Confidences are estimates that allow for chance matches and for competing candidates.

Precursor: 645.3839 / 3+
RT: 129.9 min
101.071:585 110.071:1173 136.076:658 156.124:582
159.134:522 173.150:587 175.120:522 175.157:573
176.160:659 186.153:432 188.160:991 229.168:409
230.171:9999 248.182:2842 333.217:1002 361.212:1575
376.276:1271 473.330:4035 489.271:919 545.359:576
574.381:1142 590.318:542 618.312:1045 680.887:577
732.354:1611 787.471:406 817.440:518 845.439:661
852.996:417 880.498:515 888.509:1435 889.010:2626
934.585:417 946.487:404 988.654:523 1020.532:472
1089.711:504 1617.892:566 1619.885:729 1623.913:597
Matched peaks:
| m/z | ion |
|---|---|
| 376.28 | y1 +K(tmt) |
| 473.33 | y2 +P |
| 574.38 | y3 +T |
| 988.65 | y5 +GK(tmt) |
| 1089.71 | y6 +T |
| 545.36 | y6++ |
| 787.47 | y10++ |
| 361.21 | b1 +(tmt)-M |
| 489.27 | b2 +Q |
| 618.31 | b3 +E |
| 732.35 | b4 +N |
| 845.44 | b5 +I |
| 946.49 | b6 +T |
| 680.89 | b8++ +GK(tmt) |
| 333.22 | a1 |
| 590.32 | a3 |
| 817.44 | a5 |
| 101.07 | imm(Q) |
| 230.17 | tag ion |
Matches:
1) (tmt)-MQENITGK(tmt)TPK(tmt), confident
PTMs: a TMT 6/10/11-plex tag on the N-terminus, a TMT 6/10/11-plex tag on K8 and a TMT 6/10/11-plex tag on K11
Molecular formula: C76[13C]12H151N18[15N]3O24S
Matched intensity: 61%
Backbone bonds with an ion: 9 of 10
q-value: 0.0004
Taxon: Mus musculus
Observed mass: 1933.130 Da
Residues the ladder does not order: G7-K8

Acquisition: The material is from Mus musculus. The proteins were cleaved with trypsin. Instrument: LTQ Orbitrap Elite (fragmentation by HCD).